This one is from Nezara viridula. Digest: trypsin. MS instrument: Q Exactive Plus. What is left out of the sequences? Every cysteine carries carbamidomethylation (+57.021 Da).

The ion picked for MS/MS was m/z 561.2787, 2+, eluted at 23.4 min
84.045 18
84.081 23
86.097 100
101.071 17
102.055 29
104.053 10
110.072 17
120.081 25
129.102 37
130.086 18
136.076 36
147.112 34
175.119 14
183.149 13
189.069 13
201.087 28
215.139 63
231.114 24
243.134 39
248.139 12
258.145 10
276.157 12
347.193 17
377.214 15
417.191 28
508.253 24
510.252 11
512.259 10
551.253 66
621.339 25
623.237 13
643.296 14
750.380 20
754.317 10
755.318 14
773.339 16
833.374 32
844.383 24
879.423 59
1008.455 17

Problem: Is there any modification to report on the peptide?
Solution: No, there is none to report.

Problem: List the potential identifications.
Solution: LEEELMTTR, 0.99

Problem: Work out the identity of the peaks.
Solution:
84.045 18 imm E-18
84.081 23 unassigned
86.097 100 imm L/I
101.071 17 unassigned
102.055 29 imm E
104.053 10 imm M
110.072 17 unassigned
120.081 25 unassigned
129.102 37 unassigned
130.086 18 unassigned
136.076 36 unassigned
147.112 34 unassigned
175.119 14 y1
183.149 13 unassigned
189.069 13 unassigned
201.087 28 unassigned
215.139 63 a2
231.114 24 unassigned
243.134 39 b2
248.139 12 unassigned
258.145 10 unassigned
276.157 12 unassigned
347.193 17 unassigned
377.214 15 y3
417.191 28 unassigned
508.253 24 y4
510.252 11 unassigned
512.259 10 unassigned
551.253 66 unassigned
621.339 25 y5
623.237 13 unassigned
643.296 14 unassigned
750.380 20 y6
754.317 10 unassigned
755.318 14 unassigned
773.339 16 unassigned
833.374 32 unassigned
844.383 24 unassigned
879.423 59 y7
1008.455 17 unassigned